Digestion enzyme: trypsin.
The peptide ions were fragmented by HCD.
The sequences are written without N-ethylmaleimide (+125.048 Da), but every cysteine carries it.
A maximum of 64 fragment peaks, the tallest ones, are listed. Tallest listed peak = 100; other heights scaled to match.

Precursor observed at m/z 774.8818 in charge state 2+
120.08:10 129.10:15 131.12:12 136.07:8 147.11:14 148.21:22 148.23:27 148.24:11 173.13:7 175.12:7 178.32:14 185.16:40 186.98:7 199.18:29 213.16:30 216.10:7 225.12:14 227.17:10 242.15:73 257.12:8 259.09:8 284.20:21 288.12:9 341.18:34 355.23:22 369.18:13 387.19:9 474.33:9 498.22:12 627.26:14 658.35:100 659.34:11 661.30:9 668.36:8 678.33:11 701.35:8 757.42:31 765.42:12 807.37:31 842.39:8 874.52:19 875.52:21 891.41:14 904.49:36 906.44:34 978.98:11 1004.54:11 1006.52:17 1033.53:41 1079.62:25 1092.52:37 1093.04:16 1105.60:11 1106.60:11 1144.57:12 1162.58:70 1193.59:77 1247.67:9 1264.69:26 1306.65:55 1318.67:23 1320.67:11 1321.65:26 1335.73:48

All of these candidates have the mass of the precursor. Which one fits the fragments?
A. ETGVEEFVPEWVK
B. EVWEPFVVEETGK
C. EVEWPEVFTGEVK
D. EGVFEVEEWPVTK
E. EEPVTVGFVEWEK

A fits best. Matched ions (b and y): 10 for A, 2 for B, 2 for C, 1 for D and 2 for E.

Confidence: near certain
Peak assignments: 120.08 = immonium F, 129.10 = y1-18, 147.11 = y1, 288.12 = b3, 369.18 = b4-18, 387.19 = b4, 498.22 = b5-18, 627.26 = b6-18, 658.35 = y5, 701.35 = y12-18(2+), 757.42 = y6, 891.41 = b8, 904.49 = y7, 1033.53 = y8, 1144.57 = y9-18, 1162.58 = y9, 1318.67 = y11
Likely also present: IVAANGFADTITLIK/2 at m/z 773.94, with 213.16 = b2, 284.20 = b3, 355.23 = b4, 474.33 = y4, 874.52 = y8